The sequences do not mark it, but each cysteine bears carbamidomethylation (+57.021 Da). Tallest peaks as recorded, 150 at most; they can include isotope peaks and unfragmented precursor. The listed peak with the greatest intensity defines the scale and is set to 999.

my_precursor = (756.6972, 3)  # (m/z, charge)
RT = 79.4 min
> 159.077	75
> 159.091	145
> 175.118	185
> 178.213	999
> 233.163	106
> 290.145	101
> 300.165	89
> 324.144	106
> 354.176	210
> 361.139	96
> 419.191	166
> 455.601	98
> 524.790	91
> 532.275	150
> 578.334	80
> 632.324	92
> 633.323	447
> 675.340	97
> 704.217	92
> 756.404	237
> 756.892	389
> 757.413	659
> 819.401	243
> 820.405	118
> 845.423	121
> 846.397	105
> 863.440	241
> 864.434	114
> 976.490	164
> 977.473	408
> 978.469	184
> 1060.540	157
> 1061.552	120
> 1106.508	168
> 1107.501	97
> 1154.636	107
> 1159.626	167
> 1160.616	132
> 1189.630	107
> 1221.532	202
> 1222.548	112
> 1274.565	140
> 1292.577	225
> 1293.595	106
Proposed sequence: GK[GG]LFDSTIADEGTWTLEDR, 99%
Modifications: a diglycine remnant of ubiquitin on K2 | Elemental formula: C98H150N26O36 | Calculated monoisotopic mass: 2267.0706 Da | Mass error: -0.4 ppm | Intensity explained: 46% | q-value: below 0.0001 | Protein: NudC domain-containing protein 2 (NUDCD2, Q8WVJ2) | Residues: 64-82 | Species: Homo sapiens | Residues the ladder does not order: G1-K2, L3-D5, S6-T7, G12-T13
Explained peaks: y1+ 175.12, y2+ 290.15, y3+ 419.19, y4+ 532.28, y5+ 633.32, y6+ 819.40, y8+ 977.47, y9+ 1106.51, y10+ 1221.53, y11+ 1292.58, b2+ 300.17, b5+ 675.34, b7+ 863.44, b8+ 976.49, b7-H2O+ 845.42, b7-NH3+ 846.40, b11-NH3+ 1274.57, internal GT 159.08, imm W 159.09, y6+ M+1 820.41, y8+ M+1 978.47

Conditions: Biological source: Homo sapiens. The sample: strain: HEK293T; material: cells; genotype: mysterin ATPase mutant (K2426A/K2775A) overexpression; extract: K-ε-GG ubiquitin remnant peptide enrichment. enzyme=trypsin. Precursors were fragmented using HCD; instrument: Orbitrap Fusion Lumos.